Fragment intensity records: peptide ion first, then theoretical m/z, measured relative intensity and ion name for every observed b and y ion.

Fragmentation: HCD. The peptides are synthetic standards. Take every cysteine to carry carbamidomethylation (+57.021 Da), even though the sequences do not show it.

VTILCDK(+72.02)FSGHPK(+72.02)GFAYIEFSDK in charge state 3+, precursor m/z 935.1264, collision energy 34
147.113	25	y1
201.123	57	b2
262.140	24	y2
313.145	4	y5++
314.207	26	b3
349.172	44	y3
427.292	8	b4
496.240	56	y4
625.283	41	y5
737.367	31	y12++
738.367	33	y6
805.896	3	y13++
877.923	24	y15++
901.430	19	y7
951.457	24	y16++
972.467	14	y8
1051.515	24	y17++
1109.029	24	y18++
1119.536	7	y9
1176.557	37	y10
1376.673	10	y11
1473.726	100	y12
1610.785	7	y13
1667.806	9	y14
1754.838	13	y15

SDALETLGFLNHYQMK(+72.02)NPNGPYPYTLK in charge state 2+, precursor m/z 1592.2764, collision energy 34
203.066	10	b2
274.103	16	b3
361.245	23	y3
617.278	10	b6
621.361	100	y5
881.477	14	y7
938.498	27	y8
1149.594	57	y10
1263.637	15	y11
1298.638	15	b12
1461.701	11	b13
1463.753	11	y12

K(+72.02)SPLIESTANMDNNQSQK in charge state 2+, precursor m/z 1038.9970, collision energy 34
147.113	11	y1
275.171	13	y2
288.155	82	b2
362.203	45	y3
385.208	36	b3
490.262	16	y4
498.292	75	b4
604.305	36	y5
611.376	17	b5
718.348	69	y6
833.375	64	y7
895.423	21	y16++
964.415	41	y8
1078.458	63	y9
1149.495	70	y10
1250.543	46	y11
1337.575	100	y12
1466.618	89	y13
1579.702	58	y14
1789.839	13	y16

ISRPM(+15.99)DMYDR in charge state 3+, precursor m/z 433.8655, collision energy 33
175.119	100	y1
201.123	5	b2
290.146	12	y2
301.160	1	b5++
357.224	5	b3
358.673	2	b6++
453.209	29	y3
472.186	12	y7++
550.237	8	y8++
584.250	42	y4
593.753	87	y9++
601.313	2	b5
699.277	17	y5
716.340	11	b6
846.312	3	y6
943.365	8	y7

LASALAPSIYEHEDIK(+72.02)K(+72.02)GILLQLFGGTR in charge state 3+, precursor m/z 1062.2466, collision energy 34
175.119	24	y1
185.128	45	b2
272.160	57	b3
333.188	7	y3
343.198	48	b4
390.210	32	y4
456.282	18	b5
527.319	5	b6
537.278	36	y5
624.372	3	b7
650.362	30	y6
778.421	44	y7
891.505	48	y8
1004.589	56	y9
1035.073	12	y17++
1117.673	23	y10
1174.694	100	y11
1181.126	5	y19++
1329.710	45	y22++
1365.229	22	y23++
1374.810	49	y12
1421.771	9	y24++
1497.722	6	b14
1574.927	34	y13
1688.010	13	y14
1803.037	17	y15
1932.080	19	y16

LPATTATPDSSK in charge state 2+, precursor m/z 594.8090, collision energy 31
147.113	18	y1
211.144	57	b2
234.145	14	y2
282.181	24	b3
321.177	26	y3
383.229	9	b4
436.204	5	y4
454.222	3	y9++
484.277	3	b5
533.257	70	y5
538.267	100	y11++
555.314	2	b6
634.304	24	y6
656.361	3	b7
705.341	30	y7
806.389	45	y8
868.441	1	b9
907.437	73	y9
978.474	65	y10
1042.505	1	b11
1075.527	12	y11

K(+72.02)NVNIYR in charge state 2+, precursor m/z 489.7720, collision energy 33
175.119	36	y1
315.166	47	b2
338.182	32	y2
414.235	14	b3
451.266	19	y3
528.278	4	b4
565.309	65	y4
641.362	2	b5
664.378	92	y5
778.421	100	y6